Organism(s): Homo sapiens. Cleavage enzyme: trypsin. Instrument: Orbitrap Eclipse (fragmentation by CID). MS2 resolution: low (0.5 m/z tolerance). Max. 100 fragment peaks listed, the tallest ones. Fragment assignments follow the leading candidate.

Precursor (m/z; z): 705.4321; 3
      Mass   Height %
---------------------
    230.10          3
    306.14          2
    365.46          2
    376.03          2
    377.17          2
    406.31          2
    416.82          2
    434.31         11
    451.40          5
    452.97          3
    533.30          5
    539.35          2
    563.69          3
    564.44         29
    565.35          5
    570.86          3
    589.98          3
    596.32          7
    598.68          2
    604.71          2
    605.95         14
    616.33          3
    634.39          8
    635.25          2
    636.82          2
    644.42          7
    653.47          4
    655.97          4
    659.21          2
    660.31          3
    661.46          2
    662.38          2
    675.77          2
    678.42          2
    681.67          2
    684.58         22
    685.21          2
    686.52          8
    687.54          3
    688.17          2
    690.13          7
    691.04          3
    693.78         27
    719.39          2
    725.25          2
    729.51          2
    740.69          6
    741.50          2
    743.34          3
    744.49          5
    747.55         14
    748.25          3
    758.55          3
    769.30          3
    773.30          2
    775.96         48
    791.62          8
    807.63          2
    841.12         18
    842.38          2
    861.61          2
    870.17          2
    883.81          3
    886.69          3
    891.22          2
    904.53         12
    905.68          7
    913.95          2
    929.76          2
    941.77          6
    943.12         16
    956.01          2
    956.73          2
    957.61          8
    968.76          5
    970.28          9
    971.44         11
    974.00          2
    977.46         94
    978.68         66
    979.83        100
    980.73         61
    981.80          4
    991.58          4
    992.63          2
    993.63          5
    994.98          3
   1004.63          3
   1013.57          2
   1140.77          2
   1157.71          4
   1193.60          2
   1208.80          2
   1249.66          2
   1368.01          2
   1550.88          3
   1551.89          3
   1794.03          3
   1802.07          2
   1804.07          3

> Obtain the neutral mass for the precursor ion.
2113.274 Da; that is (m/z − 1.00728) times 3.

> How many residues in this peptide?
The peptide has 13 residues.

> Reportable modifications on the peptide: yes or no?
Reportable modification: yes; a TMTpro tag on the N-terminus and a TMTpro tag on K13.

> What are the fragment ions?
775.96 (b11 2+), 564.44 (y2), 684.58 (y9 2+), 841.12 (y12 2+), 747.55 (b4), 605.95 (b8 2+), 904.53 (y5), 434.31 (b1), 791.62 (y11 2+), 957.61 (b6), 634.39 (b3), 905.68 (y5 isotope), 565.35 (y2 isotope), 533.30 (b2), 451.40 (y1), 1157.71 (y7), 616.33 (b3-H2O), 452.97 (y5 2+), 1550.88 (b11), 1551.89 (b11 isotope), 406.31 (a1), 635.25 (b3 isotope)

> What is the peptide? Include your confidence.
(tmtpro)-EVTLPLPRPQDLK(tmtpro) (firm)

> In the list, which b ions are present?
b1, b2, b3, b4, b6, b8 and b11.

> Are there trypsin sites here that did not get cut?
None.